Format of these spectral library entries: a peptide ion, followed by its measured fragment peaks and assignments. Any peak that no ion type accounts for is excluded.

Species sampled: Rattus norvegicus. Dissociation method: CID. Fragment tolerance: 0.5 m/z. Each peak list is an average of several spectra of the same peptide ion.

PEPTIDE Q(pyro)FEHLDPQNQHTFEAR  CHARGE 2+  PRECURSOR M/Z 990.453
175.13;4 "y(1)"
246.13;15 "y(2)"
357.17;2 "y(3)-H2O"
375.20;7 "y(3)"
497.20;39 "a(4)"
507.20;4 "b(4)-H2O"
522.27;14 "y(4)"
525.20;100 "b(4)"
610.30;21 "a(5)"
623.30;16 "y(5)"
638.27;46 "b(5)"
760.37;30 "y(6)"
888.43;14 "y(7)"
1002.47;22 "y(8)"
1130.47;8 "y(9)"
1342.50;60 "y(11)"
Conf.: fairly confident, 90%
Also possible: Q(pyro)FEHLPDQNQHTFEAR (doubtful, 10%)

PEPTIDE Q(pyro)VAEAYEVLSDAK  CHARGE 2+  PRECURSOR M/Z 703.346
201.10;50 "y(2)-NH3"
333.20;34 "y(3)"
411.20;60 "b(4)"
420.20;71 "y(4)"
482.23;80 "b(5)"
533.27;66 "y(5)"
632.37;64 "y(6)"
761.40;71 "y(7)"
873.37;34 "b(8)"
924.43;68 "y(8)"
986.47;23 "b(9)"
995.50;100 "y(9)"
1073.47;26 "b(10)"
Conf.: confident, 99%

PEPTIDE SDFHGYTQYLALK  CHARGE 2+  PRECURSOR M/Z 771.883
147.13;5 "y(1)"
185.13;1 "b(2)-H2O"
203.07;2 "b(2)"
242.17;2 "y(2)-H2O"
260.17;11 "y(2)"
331.23;15 "y(3)"
444.30;7 "y(4)"
459.20;20 "a(4)"
487.17;31 "b(4)"
544.20;17 "b(5)"
597.37;33 "y(10)²⁺"
642.33;5 "b(11)²⁺"
670.90;43 "y(11)²⁺"
808.33;8 "b(7)"
936.37;11 "b(8)"
999.60;25 "y(8)"
1056.63;100 "y(9)"
1193.57;18 "y(10)"
1283.70;35 "b(11)"
Conf.: confident, 99%

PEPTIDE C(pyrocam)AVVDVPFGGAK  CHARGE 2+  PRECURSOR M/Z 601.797
70.07;4 "imm(P)"
72.07;100 "imm(V)"
187.10;3 "a(2)"
215.10;7 "b(2)"
275.17;3 "y(3)"
286.13;15 "a(3)"
314.13;42 "b(3)"
332.20;5 "y(4)"
385.20;6 "a(4)"
413.20;18 "b(4)"
445.23;5 "y(9)²⁺"
479.27;3 "y(5)"
528.20;20 "b(5)"
529.20;4 "b(5) isotope"
576.30;54 "y(6)"
577.30;19 "y(6) isotope"
675.37;11 "y(7)"
790.40;40 "y(8)"
791.40;19 "y(8) isotope"
889.47;11 "y(9)"
890.47;5 "y(9) isotope"
Conf.: confident, 99%